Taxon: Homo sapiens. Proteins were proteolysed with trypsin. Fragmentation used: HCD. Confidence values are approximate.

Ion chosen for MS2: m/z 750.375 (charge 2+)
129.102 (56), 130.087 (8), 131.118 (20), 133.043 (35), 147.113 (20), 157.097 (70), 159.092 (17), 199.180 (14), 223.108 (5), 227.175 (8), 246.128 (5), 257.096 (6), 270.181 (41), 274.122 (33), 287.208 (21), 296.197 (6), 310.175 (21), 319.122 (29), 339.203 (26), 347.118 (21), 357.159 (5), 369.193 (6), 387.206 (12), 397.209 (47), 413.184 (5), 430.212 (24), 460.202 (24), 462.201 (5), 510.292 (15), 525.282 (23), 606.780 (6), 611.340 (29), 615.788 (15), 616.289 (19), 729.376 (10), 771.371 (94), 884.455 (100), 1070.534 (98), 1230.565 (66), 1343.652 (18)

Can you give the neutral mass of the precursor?
Taking the proton mass 1.00728 off the m/z and then multiplying by 2 gives 1498.735 Da.

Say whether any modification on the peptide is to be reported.
Yes, it has carbamylation on the N-terminus, carbamidomethylation on C3 and carbamidomethylation on C6.

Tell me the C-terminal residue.
Lysine [K].

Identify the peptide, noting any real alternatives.
(carb)-LLC(cam)WLC(cam)TLSYK [0.99]

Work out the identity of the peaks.
147.113: y1
310.175: y2
397.209: y3
510.292: y4
611.340: y5
771.371: y6
884.455: y7
1070.534: y8
1230.565: y9
615.788: y9++
1343.652: y10
157.097: b1
270.181: b2
430.212: b3
616.289: b4
729.376: b5
130.087: y1-NH3
606.780: y9-H2O++
129.102: a1
246.128: int LC(cam)-CO
274.122: int LC(cam)
319.122: int C(cam)W-CO
347.118: int C(cam)W
460.202: int LC(cam)W
462.201: int C(cam)TLS
133.043: imm C(cam)
159.092: imm W

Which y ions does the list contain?
y1, y2, y3, y4, y5, y6, y7, y8, y9 and y10.

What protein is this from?
Protein FAM76A (FAM76A, Q8TAV0), residues 123 to 133 (other genes whose proteins hold it: 1).

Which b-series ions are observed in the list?
b1, b2, b3, b4 and b5.

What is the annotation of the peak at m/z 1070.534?
Peak at m/z 1070.534, assigned y8: the last 8 residues (WLCTLSYK), charge 1+.